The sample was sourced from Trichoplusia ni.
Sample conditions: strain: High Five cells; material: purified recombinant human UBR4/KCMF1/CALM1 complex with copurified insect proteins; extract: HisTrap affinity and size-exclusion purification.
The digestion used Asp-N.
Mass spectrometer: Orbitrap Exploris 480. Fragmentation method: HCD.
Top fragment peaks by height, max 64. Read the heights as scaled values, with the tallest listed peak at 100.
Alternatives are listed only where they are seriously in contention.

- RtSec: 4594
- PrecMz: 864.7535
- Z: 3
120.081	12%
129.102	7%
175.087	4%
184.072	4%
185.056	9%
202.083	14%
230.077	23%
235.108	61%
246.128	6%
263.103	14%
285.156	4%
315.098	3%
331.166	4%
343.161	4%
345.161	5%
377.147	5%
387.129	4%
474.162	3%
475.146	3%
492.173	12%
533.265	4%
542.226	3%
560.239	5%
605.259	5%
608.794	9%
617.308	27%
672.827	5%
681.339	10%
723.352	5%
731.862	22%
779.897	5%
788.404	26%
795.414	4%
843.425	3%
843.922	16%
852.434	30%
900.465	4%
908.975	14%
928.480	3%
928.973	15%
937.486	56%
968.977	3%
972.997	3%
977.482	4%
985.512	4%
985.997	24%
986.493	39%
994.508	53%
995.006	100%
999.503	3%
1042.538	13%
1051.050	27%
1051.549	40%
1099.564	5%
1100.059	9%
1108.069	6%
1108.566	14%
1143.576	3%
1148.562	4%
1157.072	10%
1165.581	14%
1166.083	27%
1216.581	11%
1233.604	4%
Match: DFNN(+0.98)INGLQLTQPATQGGYGGRRN 0.95
Modifications: deamidation on N4
Elemental formula: C109H170N36O38
Error: -3.5 ppm
Share of listed intensity explained: 90%
Bond coverage: 12 of 23
Species: Trichoplusia ni
Precursor neutral mass: 2591.239 Da
Ion assignments:
  533.265 y10++
  1233.604 y12
  617.308 y12++
  681.339 y13++
  731.862 y14++
  788.404 y15++
  852.434 y16++
  908.975 y17++
  937.486 y18++
  994.508 y19++
  1051.050 y20++
  1108.566 y21++
  1165.581 y22++
  263.103 b2
  377.147 b3
  492.173 b4
  605.259 b5
  1216.581 y12-NH3
  608.794 y12-NH3++
  672.827 y13-NH3++
  723.352 y14-NH3++
  779.897 y15-NH3++
  843.425 y16-H2O++
  843.922 y16-NH3++
  900.465 y17-NH3++
  928.480 y18-H2O++
  928.973 y18-NH3++
  985.997 y19-NH3++
  1042.538 y20-NH3++
  1099.564 y21-H2O++
  1100.059 y21-NH3++
  1157.072 y22-NH3++
  474.162 b4-H2O
  475.146 b4-NH3
  235.108 a2
  202.083 internal-NN(+0.98)-CO
  230.077 internal-NN(+0.98)
  285.156 internal-ING
  343.161 internal-NN(+0.98)I
  120.081 immonium F
  986.493 y19-NH3++ isotope
  995.006 y19++ isotope
  1051.549 y20++ isotope
  1166.083 y22++ isotope